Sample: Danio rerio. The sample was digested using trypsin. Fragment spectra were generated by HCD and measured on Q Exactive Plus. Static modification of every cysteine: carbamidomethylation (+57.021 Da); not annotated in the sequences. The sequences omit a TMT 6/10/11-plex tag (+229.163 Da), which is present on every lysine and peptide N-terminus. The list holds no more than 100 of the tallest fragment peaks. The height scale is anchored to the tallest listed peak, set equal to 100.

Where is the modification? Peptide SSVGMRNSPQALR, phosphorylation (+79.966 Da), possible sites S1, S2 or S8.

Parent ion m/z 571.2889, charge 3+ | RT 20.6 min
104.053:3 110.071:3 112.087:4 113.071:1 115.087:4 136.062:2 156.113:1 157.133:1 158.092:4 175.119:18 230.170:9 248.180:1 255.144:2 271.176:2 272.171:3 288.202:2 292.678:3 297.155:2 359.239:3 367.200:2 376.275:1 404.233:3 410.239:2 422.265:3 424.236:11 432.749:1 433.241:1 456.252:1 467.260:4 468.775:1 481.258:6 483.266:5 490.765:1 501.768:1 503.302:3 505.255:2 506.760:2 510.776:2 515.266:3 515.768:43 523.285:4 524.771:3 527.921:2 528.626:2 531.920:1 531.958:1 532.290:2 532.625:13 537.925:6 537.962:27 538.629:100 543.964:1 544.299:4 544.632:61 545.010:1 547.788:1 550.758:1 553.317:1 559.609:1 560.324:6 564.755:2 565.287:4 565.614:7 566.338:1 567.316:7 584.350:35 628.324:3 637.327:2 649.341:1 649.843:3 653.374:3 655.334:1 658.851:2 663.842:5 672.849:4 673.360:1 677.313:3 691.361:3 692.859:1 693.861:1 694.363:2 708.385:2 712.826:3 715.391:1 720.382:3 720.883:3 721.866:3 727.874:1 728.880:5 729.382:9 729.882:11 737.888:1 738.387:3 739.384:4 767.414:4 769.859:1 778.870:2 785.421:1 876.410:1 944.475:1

Supporting ion data: b(6)++ at 424.236, b(7)++ at 481.258 and b(4) at 560.324. Fit: S8, not S2. Ion evidence (b(6)++ at 424.236, b(7)++ at 481.258 and b(4) at 560.324) fits S8, not S1. Answer: S8 (SSVGMRNS(+79.97)PQALR).

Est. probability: 0.99
Peak labels: y(1) at 175.119, y(2) at 288.202, y(3) at 359.239, y(5) at 584.350, y(5)++ at 292.678, b(2) at 404.233, b(3) at 503.302, b(4) at 560.324, b(5) at 691.361, b(6)++ at 424.236, b(7)++ at 481.258, b(8)++ at 564.755, b(10)++ at 677.313, b(11)++ at 712.826, y(1)-NH3 at 158.092, y(2)-NH3 at 271.176, y(6)-H3PO4 at 653.374, y(7)-H3PO4 at 767.414, y(12)-H3PO4++ at 649.341, b(7)-NH3 at 944.475, b(8)-H3PO4++ at 515.768, b(10)-H3PO4++ at 628.324, b(11)-H3PO4++ at 663.842, b(12)-H3PO4++ at 720.382, precursor-H3PO4+++ at 538.629, precursor-H2O+++ at 565.287, precursor-NH3+++ at 565.614, int(PQA) at 297.155, int(PQAL) at 410.239, immonium M at 104.053, immonium R-NH3 at 112.087, tag ion at 230.170, b(12)-H3PO4++ isotope at 720.883